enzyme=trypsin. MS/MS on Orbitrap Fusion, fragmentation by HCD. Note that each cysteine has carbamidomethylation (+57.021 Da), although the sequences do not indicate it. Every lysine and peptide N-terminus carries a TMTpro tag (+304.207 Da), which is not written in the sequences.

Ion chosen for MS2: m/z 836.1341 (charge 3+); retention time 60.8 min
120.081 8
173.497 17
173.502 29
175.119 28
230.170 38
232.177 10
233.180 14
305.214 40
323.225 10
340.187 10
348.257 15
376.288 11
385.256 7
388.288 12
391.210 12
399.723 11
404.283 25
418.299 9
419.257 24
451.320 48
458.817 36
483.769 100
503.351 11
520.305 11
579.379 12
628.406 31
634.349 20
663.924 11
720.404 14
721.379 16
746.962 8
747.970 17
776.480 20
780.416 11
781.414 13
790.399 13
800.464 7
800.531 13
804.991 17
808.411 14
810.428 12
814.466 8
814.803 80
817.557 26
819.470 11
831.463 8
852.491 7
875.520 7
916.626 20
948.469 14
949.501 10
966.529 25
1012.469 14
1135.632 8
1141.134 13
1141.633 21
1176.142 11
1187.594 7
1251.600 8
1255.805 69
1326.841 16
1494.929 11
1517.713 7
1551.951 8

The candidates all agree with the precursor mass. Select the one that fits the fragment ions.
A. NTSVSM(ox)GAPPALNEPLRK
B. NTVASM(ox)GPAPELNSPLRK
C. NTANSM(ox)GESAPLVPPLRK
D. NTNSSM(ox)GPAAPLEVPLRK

D. b and y ions with a match: 4 for A, 4 for B, 4 for C and 19 for D.

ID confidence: 0.99
Peaks accounted for: 451.320: y1; 817.557: y4; 916.626: y5; 458.817: y5^2; 1255.805: y8; 628.406: y8^2; 1326.841: y9; 663.924: y9^2; 1494.929: y11; 747.970: y11^2; 1551.951: y12; 776.480: y12^2; 419.257: b1; 520.305: b2; 634.349: b3; 721.379: b4; 808.411: b5; 1012.469: b7; 1251.600: b10; 800.531: y4-17; 790.399: b5-18; 948.469: b7-64; 1187.594: b10-64; 780.416: a5; 814.803: parent-64^3; 340.187: internal PLE; 305.214: tag ion